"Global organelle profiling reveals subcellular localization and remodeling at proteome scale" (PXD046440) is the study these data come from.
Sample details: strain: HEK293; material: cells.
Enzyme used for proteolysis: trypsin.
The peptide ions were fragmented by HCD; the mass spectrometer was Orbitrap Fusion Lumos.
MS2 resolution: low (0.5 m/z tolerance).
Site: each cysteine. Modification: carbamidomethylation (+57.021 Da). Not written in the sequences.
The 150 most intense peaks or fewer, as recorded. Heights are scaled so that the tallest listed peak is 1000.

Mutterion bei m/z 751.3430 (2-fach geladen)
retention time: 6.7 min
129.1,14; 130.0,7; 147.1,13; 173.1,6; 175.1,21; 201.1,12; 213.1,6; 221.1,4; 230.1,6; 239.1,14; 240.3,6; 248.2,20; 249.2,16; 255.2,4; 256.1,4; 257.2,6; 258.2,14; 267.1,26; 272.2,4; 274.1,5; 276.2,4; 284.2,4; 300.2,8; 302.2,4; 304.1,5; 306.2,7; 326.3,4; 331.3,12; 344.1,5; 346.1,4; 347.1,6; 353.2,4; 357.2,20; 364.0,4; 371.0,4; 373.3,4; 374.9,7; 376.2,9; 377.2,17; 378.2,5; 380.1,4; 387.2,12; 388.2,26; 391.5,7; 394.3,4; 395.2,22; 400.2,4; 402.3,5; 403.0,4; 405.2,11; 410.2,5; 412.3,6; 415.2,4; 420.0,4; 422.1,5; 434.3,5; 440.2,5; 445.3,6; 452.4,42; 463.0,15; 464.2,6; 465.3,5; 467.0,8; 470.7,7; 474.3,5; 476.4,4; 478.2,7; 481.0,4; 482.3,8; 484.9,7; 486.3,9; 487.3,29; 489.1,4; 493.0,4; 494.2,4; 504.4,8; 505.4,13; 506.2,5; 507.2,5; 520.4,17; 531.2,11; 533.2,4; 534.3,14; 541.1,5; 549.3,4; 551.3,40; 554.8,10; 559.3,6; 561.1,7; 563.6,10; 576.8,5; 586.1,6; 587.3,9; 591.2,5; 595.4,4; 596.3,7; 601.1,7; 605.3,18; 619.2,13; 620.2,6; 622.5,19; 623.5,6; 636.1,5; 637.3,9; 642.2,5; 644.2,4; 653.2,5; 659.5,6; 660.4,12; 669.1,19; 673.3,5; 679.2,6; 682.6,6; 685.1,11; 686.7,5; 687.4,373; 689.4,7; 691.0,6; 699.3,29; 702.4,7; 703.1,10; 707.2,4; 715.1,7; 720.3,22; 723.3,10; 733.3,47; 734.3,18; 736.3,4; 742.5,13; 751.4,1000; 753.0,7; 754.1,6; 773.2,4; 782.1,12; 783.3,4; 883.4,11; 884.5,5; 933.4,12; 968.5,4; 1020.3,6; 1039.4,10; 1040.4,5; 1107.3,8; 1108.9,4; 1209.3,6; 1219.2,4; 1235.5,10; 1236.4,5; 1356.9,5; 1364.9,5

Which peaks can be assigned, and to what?
129.1 is y1-H2O | 147.1 is y1 | 239.1 is a2 | 258.2 is y2-NH3 | 267.1 is b2 | 376.2 is y3 | 377.2 is b3-H2O | 378.2 is b3-H2O+i | 395.2 is b3 | 463.0 is y4 | 482.3 is b4 | 534.3 is y5 | 619.2 is b5 | 620.2 is b5+i | 720.3 is y6 | 742.5 is precursor-H2O^2 | 782.1 is b6 | 783.3 is b6+i | 883.4 is y7 | 884.5 is y7+i | 1039.4 is b8 | 1040.4 is b8+i | 1235.5 is y10 | 1236.4 is y10+i

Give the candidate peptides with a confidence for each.
HEQSHYWASTQK
Estimated confidence: 0.99